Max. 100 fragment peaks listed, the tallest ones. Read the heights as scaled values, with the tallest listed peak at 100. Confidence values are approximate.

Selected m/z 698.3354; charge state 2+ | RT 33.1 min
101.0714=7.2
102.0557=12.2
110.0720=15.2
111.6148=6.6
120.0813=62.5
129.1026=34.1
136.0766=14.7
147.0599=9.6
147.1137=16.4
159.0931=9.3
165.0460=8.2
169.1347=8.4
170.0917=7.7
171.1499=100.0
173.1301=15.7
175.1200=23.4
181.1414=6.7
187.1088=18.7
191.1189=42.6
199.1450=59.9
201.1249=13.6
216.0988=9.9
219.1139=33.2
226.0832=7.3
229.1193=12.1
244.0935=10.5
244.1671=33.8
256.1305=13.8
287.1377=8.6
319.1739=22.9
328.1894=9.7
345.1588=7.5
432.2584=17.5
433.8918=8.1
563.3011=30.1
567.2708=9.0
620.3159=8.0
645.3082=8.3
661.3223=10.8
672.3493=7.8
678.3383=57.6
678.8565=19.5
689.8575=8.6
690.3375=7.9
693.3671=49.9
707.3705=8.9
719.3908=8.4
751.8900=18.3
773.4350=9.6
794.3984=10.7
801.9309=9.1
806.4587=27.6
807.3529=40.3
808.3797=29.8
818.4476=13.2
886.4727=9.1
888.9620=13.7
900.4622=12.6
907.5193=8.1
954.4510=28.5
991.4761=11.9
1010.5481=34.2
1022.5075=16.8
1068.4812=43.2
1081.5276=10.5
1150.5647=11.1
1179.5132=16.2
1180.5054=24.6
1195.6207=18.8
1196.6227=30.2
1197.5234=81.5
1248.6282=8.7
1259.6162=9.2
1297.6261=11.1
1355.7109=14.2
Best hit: VVENFEDMLGSR, high
Modified residues: none
Calculated mass: 1394.6500 Da
Mass error: +4.5 ppm
From protein: Acetoacetyl-CoA synthetase (SAMN02745219_00774, A0A1M6CVI3)
Measured neutral mass: 1394.656 Da
Order taken from the database: N4-D7, G10-S11
Peak identities: 175.1200 (y1), 319.1739 (y3), 432.2584 (y4), 563.3011 (y5), 1068.4812 (y9), 1197.5234 (y10), 199.1450 (b2), 328.1894 (b3), 1179.5132 (y10-H2O), 1180.5054 (y10-NH3), 171.1499 (a2), 102.0557 (immonium E), 120.0813 (immonium F)

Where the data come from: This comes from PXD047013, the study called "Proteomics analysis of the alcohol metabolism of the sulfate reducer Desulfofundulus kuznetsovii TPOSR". Organism(s): Desulfofundulus sp. TPOSR. Sample details: strain: TPOSR (DSM 110707); genome: GCF_011393055.1; material: cells; treatment: lactate (20 mM) as electron donor; time: mid-exponential phase. The proteins were cleaved with trypsin. The peptide ions were fragmented by HCD; the mass spectrometer was Orbitrap Exploris 480.